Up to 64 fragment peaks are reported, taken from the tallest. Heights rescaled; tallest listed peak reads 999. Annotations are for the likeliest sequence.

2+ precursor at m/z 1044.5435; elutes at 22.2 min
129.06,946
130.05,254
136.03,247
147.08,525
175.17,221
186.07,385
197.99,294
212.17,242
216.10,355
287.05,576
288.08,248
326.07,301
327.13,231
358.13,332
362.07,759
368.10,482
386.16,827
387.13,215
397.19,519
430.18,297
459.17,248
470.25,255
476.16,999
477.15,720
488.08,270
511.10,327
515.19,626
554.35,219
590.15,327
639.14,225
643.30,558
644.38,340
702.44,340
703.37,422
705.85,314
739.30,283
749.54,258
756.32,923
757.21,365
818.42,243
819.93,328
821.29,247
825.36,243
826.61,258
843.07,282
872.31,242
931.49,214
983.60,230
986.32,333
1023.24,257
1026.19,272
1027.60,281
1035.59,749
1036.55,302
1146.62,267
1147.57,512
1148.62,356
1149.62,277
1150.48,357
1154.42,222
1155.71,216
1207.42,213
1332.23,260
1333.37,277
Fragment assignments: 129.06 = y1-18; 147.08 = y1; 287.05 = b3; 358.13 = a4; 362.07 = y3; 368.10 = b4-18; 386.16 = b4; 387.13 = b4 iso1; 459.17 = y4-17; 476.16 = y4; 515.19 = b5; 643.30 = b6; 702.44 = y6; 739.30 = b7-17; 756.32 = b7; 757.21 = b7 iso1; 825.36 = b8-18; 843.07 = y15-18^2+; 1035.59 = p-18^2+
What it could be:
* TGKVEQISAEDIDLINSQK (very strong)
Modifications: none; Formula: C88H150N24O34; Calculated monoisotopic mass: 2087.0746 Da; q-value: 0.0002; From protein: FACT complex subunit Ssrp1 (Ssrp, Q05344); Residues whose order the peaks leave open: T1-K3, S8-D13, S17-Q18

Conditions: Species in the dataset: Drosophila melanogaster and Homo sapiens. Experimental condition: strain: S2. Enzymatic digestion was performed using trypsin. The instrument was Orbitrap Fusion. MS2 resolution: low (0.5 m/z tolerance).